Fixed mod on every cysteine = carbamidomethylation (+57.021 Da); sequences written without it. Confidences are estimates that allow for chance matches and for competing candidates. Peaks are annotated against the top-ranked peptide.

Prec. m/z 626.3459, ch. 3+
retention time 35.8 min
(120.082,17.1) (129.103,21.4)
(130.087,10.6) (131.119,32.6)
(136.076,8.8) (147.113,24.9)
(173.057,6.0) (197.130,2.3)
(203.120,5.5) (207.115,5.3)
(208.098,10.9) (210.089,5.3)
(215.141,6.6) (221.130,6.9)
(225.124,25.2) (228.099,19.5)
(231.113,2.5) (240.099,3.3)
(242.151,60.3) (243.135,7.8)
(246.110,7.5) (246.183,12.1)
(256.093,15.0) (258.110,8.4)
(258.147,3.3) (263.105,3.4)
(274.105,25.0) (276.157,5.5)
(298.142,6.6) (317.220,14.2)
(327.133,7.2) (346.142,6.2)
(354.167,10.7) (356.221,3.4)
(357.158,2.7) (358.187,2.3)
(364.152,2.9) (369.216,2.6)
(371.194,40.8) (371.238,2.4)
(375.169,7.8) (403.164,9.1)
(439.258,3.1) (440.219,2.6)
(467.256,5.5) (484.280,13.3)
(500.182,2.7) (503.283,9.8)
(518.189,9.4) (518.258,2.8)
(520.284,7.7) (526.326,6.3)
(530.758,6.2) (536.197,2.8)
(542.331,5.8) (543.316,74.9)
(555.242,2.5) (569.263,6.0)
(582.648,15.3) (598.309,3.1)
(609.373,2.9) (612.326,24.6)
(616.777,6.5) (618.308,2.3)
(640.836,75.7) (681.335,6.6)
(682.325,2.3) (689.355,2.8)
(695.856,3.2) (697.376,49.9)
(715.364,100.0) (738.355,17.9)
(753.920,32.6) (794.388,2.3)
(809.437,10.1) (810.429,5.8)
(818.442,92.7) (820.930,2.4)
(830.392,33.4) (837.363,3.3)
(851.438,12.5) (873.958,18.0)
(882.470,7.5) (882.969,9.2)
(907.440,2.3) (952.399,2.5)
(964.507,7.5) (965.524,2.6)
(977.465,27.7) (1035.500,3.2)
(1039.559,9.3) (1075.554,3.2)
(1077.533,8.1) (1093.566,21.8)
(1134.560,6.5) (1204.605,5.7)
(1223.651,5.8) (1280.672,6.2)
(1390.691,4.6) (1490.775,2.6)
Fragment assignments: {"y1": 147.113, "y2": 246.183, "y3": 317.220, "y5": 543.316, "y9": 1039.559, "y9^2": 520.284, "y11": 1223.651, "y11^2": 612.326, "y12": 1280.672, "y12^2": 640.836, "y13^2": 697.376, "y14^2": 753.920, "y15^2": 818.442, "y16^2": 882.470, "b2": 242.151, "b3": 371.194, "b4": 484.280, "y1-H2O": 129.103, "y1-NH3": 130.087, "y15-H2O^2": 809.437, "y16-NH3^2": 873.958, "b2-NH3": 225.124, "b3-NH3": 354.167, "b4-NH3": 467.256, "int(EL-CO)": 215.141, "int(QE-H2O)": 240.099, "int(EL)": 243.135, "int(QE)": 258.110, "int(PQ[Deamidated]A)": 298.142, "int(ELL)": 356.221, "int(PSPQRD)": 681.335, "y16^2 M+1": 882.969}
Candidate sequences:
1. LQELLGPSPQRDPQ[Deamidated]AVK (65%)
2. LQELLGPSPQ[Deamidated]RDPQAVK (35%)
Too few site-determining ions to place the modification firmly.

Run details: Biological source: Homo sapiens. Protein cleavage by trypsin. Fragmented using HCD.